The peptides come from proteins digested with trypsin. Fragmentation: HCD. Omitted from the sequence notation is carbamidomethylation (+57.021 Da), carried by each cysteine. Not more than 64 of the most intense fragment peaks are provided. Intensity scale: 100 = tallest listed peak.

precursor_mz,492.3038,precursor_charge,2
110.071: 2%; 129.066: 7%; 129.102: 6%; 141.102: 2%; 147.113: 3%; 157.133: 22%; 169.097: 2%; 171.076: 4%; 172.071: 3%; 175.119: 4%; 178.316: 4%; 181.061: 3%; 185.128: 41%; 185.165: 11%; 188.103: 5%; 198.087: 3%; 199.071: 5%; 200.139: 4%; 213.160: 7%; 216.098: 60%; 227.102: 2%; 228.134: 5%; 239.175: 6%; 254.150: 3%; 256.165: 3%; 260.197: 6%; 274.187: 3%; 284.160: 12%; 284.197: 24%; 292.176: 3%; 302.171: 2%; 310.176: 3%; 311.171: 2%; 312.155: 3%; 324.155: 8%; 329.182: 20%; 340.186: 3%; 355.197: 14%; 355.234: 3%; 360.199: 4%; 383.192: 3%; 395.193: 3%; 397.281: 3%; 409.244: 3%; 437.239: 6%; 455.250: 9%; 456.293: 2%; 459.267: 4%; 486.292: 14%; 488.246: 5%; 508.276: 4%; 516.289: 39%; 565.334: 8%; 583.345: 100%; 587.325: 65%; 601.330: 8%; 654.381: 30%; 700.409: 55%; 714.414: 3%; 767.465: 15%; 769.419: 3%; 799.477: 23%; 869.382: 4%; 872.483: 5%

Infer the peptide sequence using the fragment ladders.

Converting the precursor at m/z 492.3038 (2+) to neutral mass gives 982.593 Da.

y series, reading in from the C-terminus, initial value water plus a proton (19.018):
y1 175.119: +156.101 = R
y3 360.199: +185.080 = a gap that could be A + N, or G + Q
y4 459.267: +99.068 = V
y5 516.289: +57.022 = G
y6 587.325: +71.036 = A
y7 700.409: +113.084 = L/I
y8 799.477: +99.068 = V
Subtracting the last y ion from MH+: 184.12 = a gap that could be A + L/I

Reading the b ions from the N-terminus, with a proton (1.007) as the start:
b2 185.128: +184.121 = a gap that could be A + L/I
b3 284.197: +99.069 = V
b4 397.281: +113.084 = L/I

Partial sequence: {184.121}VLAGV{185.080}R. Leu and Ile weigh the same, so both are written L.

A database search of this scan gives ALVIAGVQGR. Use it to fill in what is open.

AL weighs 184.121, for the gap of 184.121.
QG weighs 185.080, for the gap of 185.080.
Peptide mass: 982.592 Da (calculated).

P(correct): 99%
Ions assigned: 175.119 y1; 360.199 y3; 459.267 y4; 516.289 y5; 587.325 y6; 700.409 y7; 799.477 y8; 185.128 b2; 284.197 b3; 397.281 b4; 157.133 a2; 228.134 int. AGV